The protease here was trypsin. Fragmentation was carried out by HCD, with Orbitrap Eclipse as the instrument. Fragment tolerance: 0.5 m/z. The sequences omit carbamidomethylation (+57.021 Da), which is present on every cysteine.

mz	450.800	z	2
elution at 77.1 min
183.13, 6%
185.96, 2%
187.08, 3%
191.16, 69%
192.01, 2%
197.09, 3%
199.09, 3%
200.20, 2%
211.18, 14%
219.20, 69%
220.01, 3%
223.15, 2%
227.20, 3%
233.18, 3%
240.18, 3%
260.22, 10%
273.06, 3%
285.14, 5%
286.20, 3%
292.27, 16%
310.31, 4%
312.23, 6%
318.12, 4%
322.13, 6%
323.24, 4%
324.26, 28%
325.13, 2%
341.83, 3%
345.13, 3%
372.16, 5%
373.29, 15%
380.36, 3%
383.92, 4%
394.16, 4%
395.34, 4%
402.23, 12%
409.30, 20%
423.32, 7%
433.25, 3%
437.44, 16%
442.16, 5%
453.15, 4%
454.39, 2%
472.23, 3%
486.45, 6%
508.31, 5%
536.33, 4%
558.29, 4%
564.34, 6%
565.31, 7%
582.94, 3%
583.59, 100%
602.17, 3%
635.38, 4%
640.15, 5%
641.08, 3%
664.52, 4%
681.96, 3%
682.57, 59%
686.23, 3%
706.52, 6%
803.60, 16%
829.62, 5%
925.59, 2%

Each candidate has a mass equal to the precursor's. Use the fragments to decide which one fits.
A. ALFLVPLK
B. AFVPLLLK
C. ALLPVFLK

B.

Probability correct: 0.99
Annotated peaks:
mz,ion
260.22,y2
373.29,y3
486.45,y4
583.59,y5
292.27,y5++
682.57,y6
829.62,y7
219.20,b2
191.16,a2